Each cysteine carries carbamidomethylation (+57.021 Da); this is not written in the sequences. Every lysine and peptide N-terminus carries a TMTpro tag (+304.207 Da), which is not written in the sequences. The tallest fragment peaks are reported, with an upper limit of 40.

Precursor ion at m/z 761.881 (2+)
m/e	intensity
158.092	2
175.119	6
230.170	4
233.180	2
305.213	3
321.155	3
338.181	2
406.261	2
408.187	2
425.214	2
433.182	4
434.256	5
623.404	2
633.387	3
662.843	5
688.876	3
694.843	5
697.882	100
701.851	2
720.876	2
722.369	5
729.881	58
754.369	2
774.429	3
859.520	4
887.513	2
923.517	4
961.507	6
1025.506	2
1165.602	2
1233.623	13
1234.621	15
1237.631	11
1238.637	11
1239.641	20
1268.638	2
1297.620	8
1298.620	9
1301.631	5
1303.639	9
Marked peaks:
m/z 175.119: y1
m/z 338.181: y2
m/z 425.214: y3
m/z 434.256: b1
m/z 158.092: y1-17
m/z 321.155: y2-17
m/z 408.187: y3-17
m/z 754.369: y6-18
m/z 1025.506: y9-64
m/z 774.429: b5-64
m/z 887.513: b6-64
m/z 406.261: a1
m/z 729.881: prec-64^2
m/z 305.213: whole tag
Peptide: EGM(ox)LSIM(ox)SYR
Confidence: high
Modifications: oxidation on M3 and oxidation on M7; Formula: C58[13C]7H108N14[15N]2O21S2; Monoisotopic mass: 1521.7492 Da; Explained intensity: 27%; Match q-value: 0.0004; Stretches of unproven order: G2-M7

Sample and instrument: Material from Homo sapiens was analysed. Protein digestion was performed with trypsin. Instrument and fragmentation method: Orbitrap Exploris 480, HCD.